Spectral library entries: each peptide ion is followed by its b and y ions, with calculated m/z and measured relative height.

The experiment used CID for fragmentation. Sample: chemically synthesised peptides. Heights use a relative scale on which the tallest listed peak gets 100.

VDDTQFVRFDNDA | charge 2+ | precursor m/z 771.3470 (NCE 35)
319.125 4 y3
330.130 4 b3
431.177 6 b4
434.152 2 y4
481.241 2 b8^2+
492.233 7 y8^2+
556.262 2 y9^2+
559.236 7 b5
581.220 20 y5
606.786 4 y10^2+
612.288 8 b10^2+
664.299 11 y11^2+
669.310 27 b11^2+
706.304 33 b6
726.823 100 b12^2+
737.321 89 y6
805.373 33 b7
836.390 24 y7
961.474 45 b8
983.458 25 y8
1108.542 15 b9
1111.517 10 y9
1212.564 3 y10
1223.569 14 b10
1327.591 4 y11
1337.612 2 b11

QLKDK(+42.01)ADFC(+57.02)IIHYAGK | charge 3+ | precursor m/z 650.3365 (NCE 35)
185.626 1 b3^2+
204.134 3 y2
242.150 1 b2
275.171 5 y3
288.150 4 y5^2+
344.692 4 y6^2+
401.235 4 y7^2+
421.224 2 b7^2+
438.235 19 y4
481.250 9 y8^2+
485.272 13 b4
494.759 5 b8^2+
554.784 100 y9^2+
574.774 2 b9^2+
575.294 27 y5
612.298 9 y10^2+
631.316 18 b10^2+
647.816 2 y11^2+
688.378 35 y6
726.414 1 b6
732.869 24 y12^2+
756.387 7 b12^2+
790.382 19 y13^2+
801.462 21 y7
837.919 3 b13^2+
841.441 7 b7
854.430 29 y14^2+
873.438 2 b14^2+
901.948 17 b15^2+
910.972 48 y15^2+
961.492 10 y8
988.510 1 b8
1108.561 3 y9
1223.588 1 y10

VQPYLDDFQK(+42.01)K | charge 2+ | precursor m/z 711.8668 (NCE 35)
228.134 8 b2
592.345 2 y4
598.303 100 y9^2+
601.334 3 b5
662.333 2 y10^2+
822.399 5 y6
935.483 4 y7
1098.547 1 y8
1195.599 57 y9
1276.621 2 b10